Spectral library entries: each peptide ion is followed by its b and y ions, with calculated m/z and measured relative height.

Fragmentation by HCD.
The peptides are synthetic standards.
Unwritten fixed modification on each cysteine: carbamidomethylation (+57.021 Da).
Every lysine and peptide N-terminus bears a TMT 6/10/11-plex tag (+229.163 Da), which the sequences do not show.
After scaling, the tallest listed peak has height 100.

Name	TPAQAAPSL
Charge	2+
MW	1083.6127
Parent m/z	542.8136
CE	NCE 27
# Product m/z	RelativeIntensity	Annotation
769.441	100	b6
698.403	18	b5
627.366	8	b4
499.308	3	b3
387.224	4	y4
331.218	4	b1
316.187	87	y3
219.134	5	y2

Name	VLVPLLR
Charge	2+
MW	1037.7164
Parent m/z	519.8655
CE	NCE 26
# Product m/z	RelativeIntensity	Annotation
864.612	31	b6
751.528	35	b5
710.492	33	y6
597.408	10	y5
541.391	61	b3
498.340	22	y4
442.323	19	b2
329.239	44	b1
288.203	3	y2
175.119	100	y1

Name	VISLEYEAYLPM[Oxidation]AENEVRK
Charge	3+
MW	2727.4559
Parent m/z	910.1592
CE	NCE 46
# Product m/z	RelativeIntensity	Annotation
1297.688	2	b9
1134.624	10	b8
1074.610	4	y7
1063.587	20	b7
1003.573	3	y6
934.545	21	b6
874.531	5	y5
771.481	100	b5
642.439	39	b4
631.445	14	y3
537.809	3	y7^2+
532.377	5	y2
529.355	61	b3
442.323	49	b2
437.769	5	y5^2+
376.276	39	y1
329.239	86	b1
316.226	7	y3^2+